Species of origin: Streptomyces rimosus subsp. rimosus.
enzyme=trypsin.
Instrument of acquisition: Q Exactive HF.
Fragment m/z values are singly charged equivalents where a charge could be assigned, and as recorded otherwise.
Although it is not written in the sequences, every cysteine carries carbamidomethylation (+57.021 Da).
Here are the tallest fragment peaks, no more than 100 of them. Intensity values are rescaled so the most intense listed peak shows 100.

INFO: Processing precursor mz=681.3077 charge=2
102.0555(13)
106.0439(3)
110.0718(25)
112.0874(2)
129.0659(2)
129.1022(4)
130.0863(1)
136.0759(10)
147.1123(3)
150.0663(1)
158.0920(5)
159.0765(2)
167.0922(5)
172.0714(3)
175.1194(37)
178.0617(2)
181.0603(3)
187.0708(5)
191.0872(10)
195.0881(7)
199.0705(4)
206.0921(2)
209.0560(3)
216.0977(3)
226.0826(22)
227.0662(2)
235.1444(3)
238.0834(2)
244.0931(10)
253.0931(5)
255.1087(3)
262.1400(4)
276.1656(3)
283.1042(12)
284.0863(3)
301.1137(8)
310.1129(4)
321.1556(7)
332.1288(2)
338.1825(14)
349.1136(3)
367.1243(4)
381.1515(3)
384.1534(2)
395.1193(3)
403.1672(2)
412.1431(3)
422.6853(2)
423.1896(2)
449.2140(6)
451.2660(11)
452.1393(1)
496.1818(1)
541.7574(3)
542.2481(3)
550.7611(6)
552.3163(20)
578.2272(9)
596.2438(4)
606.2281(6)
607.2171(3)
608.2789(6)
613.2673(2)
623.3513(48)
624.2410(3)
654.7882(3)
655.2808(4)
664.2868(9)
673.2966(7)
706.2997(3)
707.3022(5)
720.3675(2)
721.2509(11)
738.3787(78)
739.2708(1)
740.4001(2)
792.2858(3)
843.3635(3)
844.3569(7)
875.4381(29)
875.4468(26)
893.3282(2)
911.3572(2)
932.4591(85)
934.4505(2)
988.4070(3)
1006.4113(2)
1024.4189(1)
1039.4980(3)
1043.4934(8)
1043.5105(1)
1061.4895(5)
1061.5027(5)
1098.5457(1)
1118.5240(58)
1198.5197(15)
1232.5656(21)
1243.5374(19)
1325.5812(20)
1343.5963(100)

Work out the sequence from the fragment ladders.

The precursor has m/z 681.3077 and charge 2+, which gives a neutral mass of 1360.601 Da.

y ladder, starting at 19.018 for water plus a proton, read from the C-terminus:
y1 175.1194: +156.1016 = R
y2 338.1825: +163.0631 = Y
y3 451.2660: +113.0835 = L/I
y4 552.3163: +101.0503 = T
y5 623.3513: +71.0350 = A
y6 738.3787: +115.0274 = D
y7 875.4381: +137.0594 = H
y8 932.4591: +57.0210 = G
y9 1061.5027: +129.0436 = E
y10 1118.5240: +57.0213 = G
y11 1232.5656: +114.0416 = N
The gap from the last y ion to the whole peptide (MH+) is 129.04, which corresponds to E

b ladder, read from the N-terminal end, beginning with a proton (1.007):
b2 244.0931: +243.0858 = possibly D + Q, or E + N, or G + W (order not shown)
b3 301.1137: +57.0206 = G
b? 624.2410: +323.1273 = possibly H + W (order not shown)
b? 739.2708: +115.0298 = D
b? 911.3572: +172.0864 = possibly A + T (order not shown)
What remains between the final b ion and the whole peptide (MH+, less water)? 432.24 = an open gap

With a calculated mass of 1360.601 Da, ENGEGHDATLYR is the matched peptide. Note that the steps do not separate L from I.

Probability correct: 99%
Matched peaks: 932.4591 [y8]; 738.3787 [y6]; 1118.5240 [y10]; 623.3513 [y5]; 175.1194 [y1]; 875.4381 [y7]; 110.0718 [H immonium]; 226.0826 [b2-H2O]; 1232.5656 [y11]; 552.3163 [y4]; 338.1825 [y2]; 102.0555 [a1]; 283.1042 [b3-H2O]; 451.2660 [y3]; 721.2509 [b7-H2O]; 244.0931 [b2]; 136.0759 [Y immonium]; 301.1137 [b3]; 1043.4934 [y9-H2O]; 321.1556 [y2-NH3]; 195.0881 [internal-GH]; 608.2789 [y11-NH3^2]; 550.7611 [y10-H2O^2]; 606.2281 [b6-H2O]; 158.0920 [y1-NH3]; 1061.5027 [y9]; 253.0931 [internal-HD]; 167.0922 [internal-GH-CO]; 187.0708 [internal-GE]; 310.1129 [internal-GHD]; 596.2438 [a6]; 624.2410 [b6]; 284.0863 [b3-NH3]; 172.0714 [internal-NG]; 607.2171 [b6-NH3]; 381.1515 [internal-GEGH]; 412.1431 [b4-H2O]; 216.0977 [a2]; 792.2858 [b8-H2O]; 112.0874 [R-NH3 immonium]; 159.0765 [internal-GE-CO]; 720.3675 [y6-H2O]; 227.0662 [b2-NH3]; 911.3572 [b9]; 739.2708 [b7]